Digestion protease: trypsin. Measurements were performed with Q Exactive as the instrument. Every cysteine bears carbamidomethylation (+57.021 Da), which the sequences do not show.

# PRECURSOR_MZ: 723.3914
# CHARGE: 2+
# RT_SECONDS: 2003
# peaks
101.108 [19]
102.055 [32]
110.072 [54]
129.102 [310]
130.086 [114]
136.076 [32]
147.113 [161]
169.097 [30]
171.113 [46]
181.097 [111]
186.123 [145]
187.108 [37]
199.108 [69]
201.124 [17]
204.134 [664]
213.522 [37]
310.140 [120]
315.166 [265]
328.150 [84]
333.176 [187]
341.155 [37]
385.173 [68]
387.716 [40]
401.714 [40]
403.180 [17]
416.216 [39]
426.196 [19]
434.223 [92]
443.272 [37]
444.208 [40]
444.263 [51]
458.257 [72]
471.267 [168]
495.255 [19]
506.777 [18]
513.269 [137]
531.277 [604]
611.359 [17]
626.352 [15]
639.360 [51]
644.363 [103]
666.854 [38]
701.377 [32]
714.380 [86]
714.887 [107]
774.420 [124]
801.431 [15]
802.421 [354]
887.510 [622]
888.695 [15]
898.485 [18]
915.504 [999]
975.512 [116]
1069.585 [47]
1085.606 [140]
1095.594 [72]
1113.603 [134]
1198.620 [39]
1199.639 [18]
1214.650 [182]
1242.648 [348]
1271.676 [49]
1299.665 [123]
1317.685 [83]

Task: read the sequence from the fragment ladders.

For the precursor at m/z 723.3914 in charge state 2+, the neutral mass is 1444.768 Da.

From the C-terminus, the y series, with water plus one proton (19.018) as its origin:
y1 147.113: +128.095 = K
y2 204.134: +57.021 = G
y3 333.176: +129.042 = E
y4 434.223: +101.047 = T
y5 531.277: +97.054 = P
y6 644.363: +113.086 = L/I
y? 975.512: +331.149 = a gap, left open
MH+ minus the last y ion: 470.26 = a gap, left open

The b-ion series, read from the N-terminus, with a start of 1.007 (one proton):
b2 201.124: +200.117 = a mass that would fit L/I + S, or T + V
b3 315.166: +114.042 = N
b4 471.267: +156.101 = R
b6 639.360: +168.093 = a mass that would fit A + P
b7 802.421: +163.061 = Y
b8 915.504: +113.083 = L/I
b10 1113.603: +198.099 = a mass that would fit P + T
b11 1242.648: +129.045 = E
b12 1299.665: +57.017 = G
From the final b ion to the whole peptide (MH+ minus water): 128.10 = K

These singly charged ions give only part of the sequence: (200.117 Da)NR(168.093 Da)YLPTEGK. L is written for L/I.

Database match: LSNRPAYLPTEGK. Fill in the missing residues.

The gap of 200.117 is LS, calculated 200.116.
The gap of 168.093 is PA, calculated 168.090.
Its calculated mass is 1444.767 Da, and the precursor gives 1444.768.

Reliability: 0.99
Interpreted peaks: 915.50 -> b8; 204.13 -> y2; 887.51 -> a8; 531.28 -> y5; 802.42 -> b7; 1242.65 -> b11; 129.10 -> y1-H2O; 315.17 -> b3; 333.18 -> y3; 1214.65 -> a11; 471.27 -> b4; 147.11 -> y1; 186.12 -> y2-H2O; 1085.61 -> a10; 513.27 -> y5-H2O; 1113.60 -> b10; 774.42 -> a7; 1299.67 -> b12; 310.14 -> internal PTE-H2O; 975.51 -> y9; 130.09 -> y1-NH3; 181.10 -> internal PT-H2O; 714.89 -> parent-H2O^2 13C; 644.36 -> y6; 434.22 -> y4; 714.38 -> parent-H2O^2; 328.15 -> internal PTE; 458.26 -> b8^2; 1095.59 -> b10-H2O; 199.11 -> internal PT; 385.17 -> internal PTEG; 639.36 -> b6; 1271.68 -> a12; 171.11 -> internal PT-CO; 401.71 -> b7^2; 416.22 -> y4-H2O; 666.85 -> y12^2; 443.27 -> a4; 187.11 -> y2-NH3; 102.06 -> imm E; 136.08 -> imm Y; 169.10 -> internal PA; 101.11 -> imm K; 898.49 -> b8-NH3; 506.78 -> b9^2; 201.12 -> b2; 611.36 -> a6; 626.35 -> y6-H2O